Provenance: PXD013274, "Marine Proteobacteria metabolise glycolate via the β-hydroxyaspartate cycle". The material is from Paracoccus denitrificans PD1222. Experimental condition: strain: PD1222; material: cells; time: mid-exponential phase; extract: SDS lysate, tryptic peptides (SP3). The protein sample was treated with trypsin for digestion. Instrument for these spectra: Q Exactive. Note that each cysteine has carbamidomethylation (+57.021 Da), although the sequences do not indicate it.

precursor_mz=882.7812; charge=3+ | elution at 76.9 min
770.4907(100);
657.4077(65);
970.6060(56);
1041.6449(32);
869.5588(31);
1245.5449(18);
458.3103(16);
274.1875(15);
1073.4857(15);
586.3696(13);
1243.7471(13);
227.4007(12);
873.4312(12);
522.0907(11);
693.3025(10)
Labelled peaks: [(274.1875, "y2 +VR"), (458.3103, "y4 +AI"), (586.3696, "y5 +Q"), (657.4077, "y6 +A"), (770.4907, "y7 +L"), (869.5588, "y8 +V"), (970.6060, "y9 +T"), (1041.6449, "y10 +A"), (1243.7471, "y12 +TT"), (1073.4857, "b10"), (1245.5449, "b12 +GD"), (693.3025, "b14-H2O²⁺")]
Proposed sequence: EVASRTNDEAGDGTTTATVLAQAIVR
ID confidence: strong, 90%
Modified residues: none
Elemental formula: C108H184N34O43
Calculated monoisotopic mass: 2645.3257 Da
Precursor mass error: -1.5 ppm
Explained intensity: 92%
Backbone bonds with an ion: 11 of 25
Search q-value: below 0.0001
Source protein: Chaperonin GroEL (groEL1, A1B877)
Residues: 76-101
Taxon: Paracoccus denitrificans